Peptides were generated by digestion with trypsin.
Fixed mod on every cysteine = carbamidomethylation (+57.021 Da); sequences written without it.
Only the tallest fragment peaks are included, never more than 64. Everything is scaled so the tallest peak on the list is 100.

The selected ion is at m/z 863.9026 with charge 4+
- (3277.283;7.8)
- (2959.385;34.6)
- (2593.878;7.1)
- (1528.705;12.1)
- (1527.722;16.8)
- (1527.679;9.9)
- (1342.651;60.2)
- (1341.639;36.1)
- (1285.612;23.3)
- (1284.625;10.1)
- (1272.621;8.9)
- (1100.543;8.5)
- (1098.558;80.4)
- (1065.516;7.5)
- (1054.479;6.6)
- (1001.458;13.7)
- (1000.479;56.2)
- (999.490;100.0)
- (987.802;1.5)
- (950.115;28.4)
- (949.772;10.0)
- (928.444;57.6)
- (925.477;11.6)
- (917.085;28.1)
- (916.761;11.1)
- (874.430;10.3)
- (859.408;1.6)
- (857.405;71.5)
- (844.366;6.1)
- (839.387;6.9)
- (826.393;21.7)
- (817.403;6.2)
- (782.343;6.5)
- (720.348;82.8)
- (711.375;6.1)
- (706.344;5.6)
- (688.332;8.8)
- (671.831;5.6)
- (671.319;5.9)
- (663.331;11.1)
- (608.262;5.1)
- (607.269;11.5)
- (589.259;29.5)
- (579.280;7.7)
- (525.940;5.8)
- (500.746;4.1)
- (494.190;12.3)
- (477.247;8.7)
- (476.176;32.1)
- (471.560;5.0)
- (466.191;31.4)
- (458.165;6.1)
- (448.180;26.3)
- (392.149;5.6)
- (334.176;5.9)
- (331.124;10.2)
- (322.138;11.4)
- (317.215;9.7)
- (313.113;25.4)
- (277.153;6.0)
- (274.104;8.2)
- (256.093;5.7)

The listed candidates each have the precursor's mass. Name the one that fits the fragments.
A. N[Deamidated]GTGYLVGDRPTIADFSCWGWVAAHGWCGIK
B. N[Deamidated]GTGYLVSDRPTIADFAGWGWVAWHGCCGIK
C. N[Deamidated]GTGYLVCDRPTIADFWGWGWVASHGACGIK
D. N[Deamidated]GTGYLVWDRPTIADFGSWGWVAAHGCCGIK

Candidate A, N[Deamidated]GTGYLVGDRPTIADFSCWGWVAAHGWCGIK.

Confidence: 0.98
Labelled peaks:
317.215 y3
477.247 y4
663.331 y5
720.348 y6
857.405 y7
928.444 y8
999.490 y9
1098.558 y10
1284.625 y11
1341.639 y12
671.319 y12++
1527.722 y13
1054.479 y18++
2959.385 y26
274.104 b3
331.124 b4
494.190 b5
607.269 b6
706.344 b7
256.093 b3-H2O
313.113 b4-H2O
476.176 b5-H2O
589.259 b6-H2O
688.332 b7-H2O
874.430 b17-H2O++
466.191 a5
579.280 a6
859.408 precursor-H2O++++
277.153 internal-YL
322.138 internal-TGY
334.176 internal-GYL